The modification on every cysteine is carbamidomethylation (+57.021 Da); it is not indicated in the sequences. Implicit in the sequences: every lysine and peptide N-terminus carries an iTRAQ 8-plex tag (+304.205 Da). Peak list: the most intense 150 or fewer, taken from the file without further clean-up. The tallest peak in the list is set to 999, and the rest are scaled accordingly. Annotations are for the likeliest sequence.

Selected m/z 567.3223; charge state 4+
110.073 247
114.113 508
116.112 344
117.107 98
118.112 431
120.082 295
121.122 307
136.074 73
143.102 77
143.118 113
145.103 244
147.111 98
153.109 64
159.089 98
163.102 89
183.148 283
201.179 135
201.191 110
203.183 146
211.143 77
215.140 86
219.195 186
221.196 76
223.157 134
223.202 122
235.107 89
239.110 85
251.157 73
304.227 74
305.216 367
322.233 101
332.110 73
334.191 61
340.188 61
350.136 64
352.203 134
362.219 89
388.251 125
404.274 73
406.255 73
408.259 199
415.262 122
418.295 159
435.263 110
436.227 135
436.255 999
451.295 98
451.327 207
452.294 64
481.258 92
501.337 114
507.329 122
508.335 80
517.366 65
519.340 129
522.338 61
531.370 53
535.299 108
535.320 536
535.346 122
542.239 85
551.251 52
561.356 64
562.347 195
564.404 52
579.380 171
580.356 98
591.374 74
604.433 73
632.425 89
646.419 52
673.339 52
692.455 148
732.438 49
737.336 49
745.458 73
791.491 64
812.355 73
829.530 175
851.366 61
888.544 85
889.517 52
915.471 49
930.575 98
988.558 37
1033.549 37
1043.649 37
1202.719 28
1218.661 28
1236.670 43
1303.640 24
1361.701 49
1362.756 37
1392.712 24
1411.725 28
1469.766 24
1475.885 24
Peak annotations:
mz,ion
451.327,y1 +K
579.380,y2 +Q
692.455,y3 +I
829.530,y4 +H
415.262,y4++
930.575,y5 +T
1043.649,y6 +L
522.338,y6++
436.255,b1 +M
535.320,b2 +V
745.458,b4 +PI
562.347,y2-NH3
408.259,a1
507.329,a2
332.110,int. ESD
340.188,int. PIE
350.136,int. SDF
110.073,Imm-H
305.216,tag ion
114.113,reporter ion
116.112,reporter ion
117.107,reporter ion
118.112,reporter ion
121.122,reporter ion
508.335,a2 13C
Suggested sequence: MVPIESDFLTHIQK 99%
Modified residues: only the fixed ones
Elemental formula: C89[13C]14H168N24[15N]2O28S
Calculated monoisotopic mass: 2265.2652 Da
Intensity explained: 48%
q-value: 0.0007
Species: Felis catus
Observed mass: 2265.260 Da
Order taken from the database: P3-I4, E5-F8

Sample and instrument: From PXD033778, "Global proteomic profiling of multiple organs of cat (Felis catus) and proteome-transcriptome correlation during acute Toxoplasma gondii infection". Derived from Felis catus. Sample details: time: 7 days post-infection. enzyme=trypsin. Acquisition was done on TripleTOF 5600.